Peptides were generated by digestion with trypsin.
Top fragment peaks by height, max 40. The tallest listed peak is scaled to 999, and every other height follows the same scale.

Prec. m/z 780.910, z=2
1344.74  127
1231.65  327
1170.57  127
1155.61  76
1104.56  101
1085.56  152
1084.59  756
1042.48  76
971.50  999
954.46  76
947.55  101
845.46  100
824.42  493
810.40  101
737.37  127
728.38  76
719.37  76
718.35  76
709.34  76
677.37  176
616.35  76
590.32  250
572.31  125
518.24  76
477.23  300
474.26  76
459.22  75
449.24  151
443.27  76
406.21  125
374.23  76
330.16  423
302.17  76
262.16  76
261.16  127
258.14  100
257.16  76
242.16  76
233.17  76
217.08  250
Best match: SELFIFFSALMQK
Estimated probability: 99%
Theoretical neutral mass: 1559.8058 Da
Explained intensity: 77%
Backbone bonds with an ion: 8 of 12
Residues whose order the peaks leave open: S1-E2, A9-L10, M11-K13
Fragment annotation: 217.08 [b2], 233.17 [int LF-CO], 257.16 [y2-H2O], 258.14 [y2-NH3], 261.16 [int LF], 302.17 [a3], 330.16 [b3], 406.21 [y3], 449.24 [a4], 459.22 [b4-H2O], 477.23 [b4], 572.31 [b5-H2O], 590.32 [b5], 677.37 [y6], 719.37 [b6-H2O], 728.38 [y12-H2O^2], 824.42 [y7], 954.46 [y8-NH3], 971.50 [b8], 1084.59 [y9], 1155.61 [b10], 1231.65 [y10], 1344.74 [y11]